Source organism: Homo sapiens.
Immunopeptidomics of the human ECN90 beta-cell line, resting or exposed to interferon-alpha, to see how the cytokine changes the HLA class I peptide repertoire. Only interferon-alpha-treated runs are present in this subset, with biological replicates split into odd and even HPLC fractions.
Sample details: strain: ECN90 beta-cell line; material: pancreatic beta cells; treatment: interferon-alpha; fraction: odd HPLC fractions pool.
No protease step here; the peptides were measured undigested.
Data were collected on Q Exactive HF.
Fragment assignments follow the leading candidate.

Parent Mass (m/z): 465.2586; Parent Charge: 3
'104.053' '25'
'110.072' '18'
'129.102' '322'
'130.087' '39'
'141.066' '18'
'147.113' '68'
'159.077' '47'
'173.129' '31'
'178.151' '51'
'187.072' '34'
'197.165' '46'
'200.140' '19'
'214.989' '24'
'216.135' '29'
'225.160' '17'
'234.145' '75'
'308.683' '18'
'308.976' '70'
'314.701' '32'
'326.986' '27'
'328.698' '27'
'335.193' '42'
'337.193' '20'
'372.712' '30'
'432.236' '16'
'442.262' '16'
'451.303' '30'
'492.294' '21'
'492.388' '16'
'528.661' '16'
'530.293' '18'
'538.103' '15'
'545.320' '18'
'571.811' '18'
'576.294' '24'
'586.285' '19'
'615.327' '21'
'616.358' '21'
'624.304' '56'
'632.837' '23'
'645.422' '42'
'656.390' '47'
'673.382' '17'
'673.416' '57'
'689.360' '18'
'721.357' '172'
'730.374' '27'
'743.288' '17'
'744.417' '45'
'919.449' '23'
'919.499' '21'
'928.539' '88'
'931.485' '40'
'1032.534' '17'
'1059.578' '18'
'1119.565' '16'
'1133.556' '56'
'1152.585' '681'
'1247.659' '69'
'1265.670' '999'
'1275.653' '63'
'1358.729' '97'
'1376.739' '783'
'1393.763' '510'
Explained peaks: 147.113: y1; 234.145: y2; 335.193: y3; 624.304: y6; 721.357: y7; 1152.585: y11; 1265.670: y12; 673.416: b6; 928.539: b9; 1059.578: b10; 530.293: b10(2+); 1247.659: b12; 129.102: y1-H2O; 130.087: y1-NH3; 216.135: y2-H2O; 225.160: b2-NH3; 656.390: b6-NH3; 328.698: b6-NH3(2+); 571.811: b11-H2O(2+); 615.327: b12-H2O(2+); 645.422: a6; 1393.763: p; 141.066: int GT-H2O; 159.077: int GT; 432.236: int FRGA; 104.053: immonium M
Proposed peptide: KIFRGAPGTMTSK [99%]
Chemical formula: C61H104N18O17S
Calculated monoisotopic mass: 1392.7548 Da
Precursor mass error: -0.6 ppm
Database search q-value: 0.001
From protein: Tetratricopeptide repeat protein 28 (TTC28, Q96AY4)
Taxon: Homo sapiens
Measured neutral mass: 1392.754 Da
Order taken from the database: F3-A6, G8-T9